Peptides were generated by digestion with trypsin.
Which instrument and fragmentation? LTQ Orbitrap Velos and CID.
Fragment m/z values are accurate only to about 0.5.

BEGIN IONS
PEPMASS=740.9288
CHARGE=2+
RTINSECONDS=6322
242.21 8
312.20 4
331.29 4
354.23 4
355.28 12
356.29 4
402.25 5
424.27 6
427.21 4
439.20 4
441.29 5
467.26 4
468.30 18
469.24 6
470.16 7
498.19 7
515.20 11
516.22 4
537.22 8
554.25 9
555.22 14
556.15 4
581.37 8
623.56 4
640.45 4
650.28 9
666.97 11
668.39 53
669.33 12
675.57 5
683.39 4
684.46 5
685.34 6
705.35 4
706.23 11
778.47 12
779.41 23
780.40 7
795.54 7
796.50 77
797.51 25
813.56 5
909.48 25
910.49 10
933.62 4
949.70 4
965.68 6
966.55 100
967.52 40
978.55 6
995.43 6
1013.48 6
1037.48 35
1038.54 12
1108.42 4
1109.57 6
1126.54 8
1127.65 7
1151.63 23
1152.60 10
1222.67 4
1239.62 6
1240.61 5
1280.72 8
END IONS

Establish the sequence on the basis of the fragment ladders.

Precursor at m/z 740.9288 and 2+, hence neutral mass 1479.843 Da.

The y series is read from the C-terminus and starts from water plus a proton (19.018):
y? 242.21: +223.19 = an open gap
y? 355.28: +113.07 = L/I
y? 468.30: +113.02 = L/I
y? 581.37: +113.07 = L/I
y? 668.39: +87.02 = S
y? 796.50: +128.11 = K/Q
y? 909.48: +112.98 = L/I
y? 966.55: +57.07 = G
y? 1037.48: +70.93 = A
y? 1151.63: +114.15 = N
y? 1280.72: +129.09 = E
The whole peptide (MH+) lies 200.13 above the last y ion, matching perhaps A + E, or L/I + S, or T + V (order unknown)

The b ions, taken from the N-terminus, build up from a proton (1.007):
b? 515.20: +514.19 = an open gap
b? 685.34: +170.14 = perhaps A + V, or G + L/I (order unknown)
b? 1013.48: +328.14 = an open gap
b? 1126.54: +113.06 = L/I
b? 1239.62: +113.08 = L/I
Subtracting water and the last b ion from MH+: 223.22 = an open gap

So far the sequence reads <gap 200.13>ENAGL(K/Q)SLLL<gap 223.19>, with masses in place of the unread parts. L = Leu or Ile.

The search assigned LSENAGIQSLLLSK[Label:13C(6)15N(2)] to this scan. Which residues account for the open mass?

200.13 = LS (calculated 200.116)
223.19 = SK[Label:13C(6)15N(2)] (calculated 223.141)
The peptide's calculated mass is 1479.839 Da.

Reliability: very strong
Fragment annotation: 966.55: y9, 796.50: y7, 668.39: y6, 967.52: y9 M+1, 1037.48: y10, 797.51: y7 M+1, 909.48: y8, 1151.63: y11, 779.41: y7-NH3, 468.30: y4, 555.22: b6-NH3, 778.47: y7-H2O, 355.28: y3, 669.33: y6 M+1, 1038.54: y10 M+1, 515.20: b5, 910.49: y8 M+1, 1152.60: y11 M+1, 554.25: b6-H2O, 1126.54: b11, 581.37: y5, 1280.72: y12, 242.21: y2, 780.40: y7-NH3 M+1, 498.19: b5-NH3, 1127.65: b11 M+1, 1109.57: b11-NH3, 1239.62: b12, 1013.48: b10, 995.43: b10-H2O, 685.34: b7, 469.24: y4 M+1, 684.46: y13^2+, 1240.61: b12 M+1, 312.20: b3-H2O, 516.22: b5 M+1, 427.21: b4-NH3, 356.29: y3 M+1, 1222.67: b12-NH3, 556.15: b6-NH3 M+1